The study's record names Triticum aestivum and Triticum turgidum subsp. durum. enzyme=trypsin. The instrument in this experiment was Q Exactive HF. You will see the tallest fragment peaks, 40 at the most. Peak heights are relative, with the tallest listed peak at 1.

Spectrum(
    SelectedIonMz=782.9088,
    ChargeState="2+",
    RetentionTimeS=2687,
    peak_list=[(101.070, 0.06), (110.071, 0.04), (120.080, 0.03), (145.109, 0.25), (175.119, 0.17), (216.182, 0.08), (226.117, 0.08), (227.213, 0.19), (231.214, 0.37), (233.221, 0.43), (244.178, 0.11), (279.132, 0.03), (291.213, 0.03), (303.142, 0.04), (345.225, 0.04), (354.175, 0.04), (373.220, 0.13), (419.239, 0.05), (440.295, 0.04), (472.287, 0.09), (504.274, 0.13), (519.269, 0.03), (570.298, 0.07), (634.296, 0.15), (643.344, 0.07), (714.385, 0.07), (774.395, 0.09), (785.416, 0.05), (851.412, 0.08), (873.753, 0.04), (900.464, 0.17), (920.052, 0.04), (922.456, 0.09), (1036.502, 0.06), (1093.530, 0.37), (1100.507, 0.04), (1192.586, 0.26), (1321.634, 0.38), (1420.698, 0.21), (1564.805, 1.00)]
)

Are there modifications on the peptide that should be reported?
Yes. Mods: an iTRAQ 4-plex tag on the N-terminus.

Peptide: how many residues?
Length: 13 residues.

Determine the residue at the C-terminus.
R = arginine.

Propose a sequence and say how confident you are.
(itraq4)-VEVGNAAFESLER (secure, 99%)

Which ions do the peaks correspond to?
120.080 [F immonium], 145.109 [whole tag], 175.119 [y(1)], 216.182 [a(1)], 244.178 [b(1)], 345.225 [a(2)], 373.220 [b(2)], 472.287 [b(3)], 504.274 [y(4)], 643.344 [b(5)], 714.385 [b(6)], 774.395 [precursor-NH3²⁺], 785.416 [b(7)], 851.412 [y(7)], 922.456 [y(8)], 1036.502 [y(9)], 1093.530 [y(10)], 1192.586 [y(11)], 1321.634 [y(12)], 1564.805 [precursor]

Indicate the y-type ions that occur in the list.
y1, y4, y7, y8, y9, y10, y11 and y12.

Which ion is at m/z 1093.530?
For m/z 1093.530, the assignment is y(10): the last 10 residues (GNAAFESLER), charge 1+.